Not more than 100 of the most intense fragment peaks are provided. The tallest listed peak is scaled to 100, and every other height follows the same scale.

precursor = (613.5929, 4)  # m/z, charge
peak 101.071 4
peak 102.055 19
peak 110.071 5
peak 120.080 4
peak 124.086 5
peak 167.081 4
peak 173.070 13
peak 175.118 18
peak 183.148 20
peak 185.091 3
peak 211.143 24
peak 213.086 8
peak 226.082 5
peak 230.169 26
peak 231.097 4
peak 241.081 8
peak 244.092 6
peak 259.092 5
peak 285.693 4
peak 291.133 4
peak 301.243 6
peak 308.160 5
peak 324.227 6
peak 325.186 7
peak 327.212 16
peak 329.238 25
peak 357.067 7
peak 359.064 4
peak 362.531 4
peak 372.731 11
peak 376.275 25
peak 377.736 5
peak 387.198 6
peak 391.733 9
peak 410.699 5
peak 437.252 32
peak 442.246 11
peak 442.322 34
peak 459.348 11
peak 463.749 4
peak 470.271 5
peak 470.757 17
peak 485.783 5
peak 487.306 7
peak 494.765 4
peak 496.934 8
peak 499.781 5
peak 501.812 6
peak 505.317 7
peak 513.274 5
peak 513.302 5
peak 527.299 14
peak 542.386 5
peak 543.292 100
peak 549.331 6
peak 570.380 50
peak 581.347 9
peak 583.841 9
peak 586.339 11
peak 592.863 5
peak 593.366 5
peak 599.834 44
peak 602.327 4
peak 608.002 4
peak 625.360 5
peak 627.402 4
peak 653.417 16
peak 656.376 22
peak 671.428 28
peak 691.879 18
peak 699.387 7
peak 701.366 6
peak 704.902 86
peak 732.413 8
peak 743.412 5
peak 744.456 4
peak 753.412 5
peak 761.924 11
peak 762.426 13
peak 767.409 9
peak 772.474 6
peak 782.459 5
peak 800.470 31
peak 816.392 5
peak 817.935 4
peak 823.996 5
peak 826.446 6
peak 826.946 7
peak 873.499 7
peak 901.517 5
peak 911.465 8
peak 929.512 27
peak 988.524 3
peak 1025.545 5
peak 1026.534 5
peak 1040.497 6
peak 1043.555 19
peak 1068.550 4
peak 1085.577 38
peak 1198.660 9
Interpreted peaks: 175.118 y1 +R, 387.198 y3 +PD, 744.456 y4 +K[TMT6plex], 372.731 y4^2, 873.499 y5 +E, 437.252 y5^2, 988.524 y6 +D, 494.765 y6^2, 1085.577 y7 +P, 543.292 y7^2, 362.531 y7^3, 1198.660 y8 +L, 599.834 y8^2, 656.376 y9^2 +L, 704.902 y10^2 +P, 470.271 y10^3, 761.924 y11^2 +N, 826.446 y12^2 +E, 329.238 b1 +[TMT6plex]-V, 442.322 b2 +L, 570.380 b3 +Q, 671.428 b4 +T, 800.470 b5 +E, 929.512 b6 +E, 1043.555 b7 +N, 1068.550 y7-17, 753.412 y11-17^2, 817.935 y12-17^2, 653.417 b4-18, 782.459 b5-18, 1025.545 b7-18, 1026.534 b7-17, 301.243 a1, 542.386 a3, 772.474 a5, 901.517 a6, 183.148 int. PL-28, 185.091 int. PD-28, 211.143 int. PL, 213.086 int. PD, 226.082 int. EN-18, 231.097 int. TE, 241.081 int. EE-18, 244.092 int. EN, 259.092 int. EE, 324.227 int. PLL, 325.186 int. NPL, 487.306 int. EK[TMT6plex], 699.387 int. PDEK[TMT6plex], 911.465 int. PDEK[TMT6plex]PD, 101.071 imm Q, 102.055 imm E, 230.169 tag ion, 762.426 y11^2 M+1, 826.946 y12^2 M+1
Call: [TMT6plex]-VLQTEENPLLPDEK[TMT6plex]PDR, 99%
Explained intensity: 72%; Organism: Mus musculus; Neutral mass: 2450.342 Da

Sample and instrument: Sampled organism(s): Mus musculus. Recorded for this sample: strain: C57BL/6J; material: quadriceps muscle; extract: TiO2 phosphopeptide enrichment (acetyl-lysine flow-through); sex: female; mixed groups: young, aged, aged + Corylin, pooled reference. Protease: trypsin. Data were collected on Orbitrap Fusion Lumos.